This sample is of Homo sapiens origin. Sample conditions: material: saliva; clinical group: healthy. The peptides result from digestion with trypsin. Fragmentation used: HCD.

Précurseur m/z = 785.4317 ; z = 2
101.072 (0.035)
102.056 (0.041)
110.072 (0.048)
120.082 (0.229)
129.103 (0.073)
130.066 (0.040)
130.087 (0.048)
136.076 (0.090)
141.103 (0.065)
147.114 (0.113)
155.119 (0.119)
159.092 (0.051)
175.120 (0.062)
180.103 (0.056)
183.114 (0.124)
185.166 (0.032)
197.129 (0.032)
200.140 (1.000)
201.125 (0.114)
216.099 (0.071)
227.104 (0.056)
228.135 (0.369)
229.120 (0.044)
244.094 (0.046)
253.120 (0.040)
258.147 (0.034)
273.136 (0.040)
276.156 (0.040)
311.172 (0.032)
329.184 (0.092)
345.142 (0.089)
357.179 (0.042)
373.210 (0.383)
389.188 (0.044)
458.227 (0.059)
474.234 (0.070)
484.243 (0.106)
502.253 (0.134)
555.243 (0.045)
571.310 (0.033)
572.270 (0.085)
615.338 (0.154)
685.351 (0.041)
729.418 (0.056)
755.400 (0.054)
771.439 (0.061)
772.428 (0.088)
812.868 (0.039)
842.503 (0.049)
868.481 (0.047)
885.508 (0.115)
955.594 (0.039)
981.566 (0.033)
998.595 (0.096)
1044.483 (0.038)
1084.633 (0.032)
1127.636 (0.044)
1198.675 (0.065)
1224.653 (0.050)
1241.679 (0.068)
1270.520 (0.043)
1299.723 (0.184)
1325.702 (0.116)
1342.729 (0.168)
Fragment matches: 102.06 = E immonium, 129.10 = y(1)-H2O, 130.09 = y(1)-NH3, 147.11 = y(1), 200.14 = a(2), 216.10 = int. TN, 227.10 = int. EP, 228.14 = b(2), 244.09 = int. NE, 258.15 = y(2)-H2O, 276.16 = y(2), 311.17 = b(3)-H2O, 329.18 = b(3), 345.14 = int. TNE, 357.18 = int. NEL, 373.21 = y(3), 458.23 = int. ITNE, 484.24 = y(4)-H2O, 502.25 = y(4), 555.24 = b(5)-NH3, 572.27 = b(5), 615.34 = y(5), 685.35 = b(6), 755.40 = y(6)-NH3, 772.43 = y(6), 868.48 = y(7)-NH3, 885.51 = y(7), 981.57 = y(8)-NH3, 998.60 = y(8), 1127.64 = y(9), 1224.65 = y(10)-NH3, 1241.68 = y(10), 1325.70 = y(11)-NH3, 1342.73 = y(11)
Potential peptides:
1. NITNELLR(+0.98)IEPEK | 0.99
PTMs: citrullination on R8
Monoisotopic mass: 1568.8410 Da
Explained intensity: 67%
Cleavages seen: 11 of 12
Neutral mass: 1568.849 Da
Order not fixed by the main ion series: N1-I2